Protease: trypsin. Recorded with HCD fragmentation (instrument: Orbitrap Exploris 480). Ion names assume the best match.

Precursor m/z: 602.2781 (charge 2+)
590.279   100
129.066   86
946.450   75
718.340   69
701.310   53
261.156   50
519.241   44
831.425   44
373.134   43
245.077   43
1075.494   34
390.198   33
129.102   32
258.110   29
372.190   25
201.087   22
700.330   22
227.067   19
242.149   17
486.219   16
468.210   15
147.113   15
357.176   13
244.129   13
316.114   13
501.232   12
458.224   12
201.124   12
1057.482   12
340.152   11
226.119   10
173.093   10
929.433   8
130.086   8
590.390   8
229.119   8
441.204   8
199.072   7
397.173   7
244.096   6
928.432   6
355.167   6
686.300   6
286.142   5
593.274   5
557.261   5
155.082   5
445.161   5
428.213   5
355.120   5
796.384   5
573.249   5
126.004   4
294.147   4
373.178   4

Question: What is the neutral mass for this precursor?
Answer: That works out to 1202.542 Da: (m/z − 1.00728) × 2.

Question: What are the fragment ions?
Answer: y1 +K (147.113) | y2 +N (261.156) | y3 +E (390.198) | y4 +E (519.241) | y5 +A (590.279) | y6 +Q (718.340) | y7 +L (831.425) | y8 +D (946.450) | y9 +E (1075.494) | b2 +GA (129.066) | b3 +E (258.110) | b4 +D (373.134) | b5 +L (486.219) | y1-18 (129.102) | y1-17 (130.086) | y2-17 (244.129) | y3-18 (372.190) | y4-18 (501.232) | y5-17 (573.249) | y6-18 (700.330) | y6-17 (701.310) | y8-18 (928.432) | y9-18 (1057.482) | b5-18 (468.210) | a5 (458.224) | precursor-18^2 (593.274) | AE-28 internal (173.093) | AE internal (201.087) | DL-28 internal (201.124) | ED-18 internal (227.067) | DL internal (229.119) | LQ internal (242.149) | ED internal (245.077) | AED internal (316.114) | DLQ internal (357.176) | DLQA internal (428.213)

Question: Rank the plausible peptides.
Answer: GAEDLQAEENK
How sure: 99%

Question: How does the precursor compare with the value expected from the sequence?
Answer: The error is +0.1 ppm, given a calculated m/z of 602.2780.

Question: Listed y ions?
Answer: y1, y2, y3, y4, y5, y6, y7, y8 and y9.

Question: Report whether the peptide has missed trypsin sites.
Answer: It has none.

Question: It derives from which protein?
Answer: Myosin heavy chain, muscle (BV898_18762, A0A9X6NI36, Hypsibius exemplaris), residues 1083 to 1093; it is shared, with other genes numbering 2.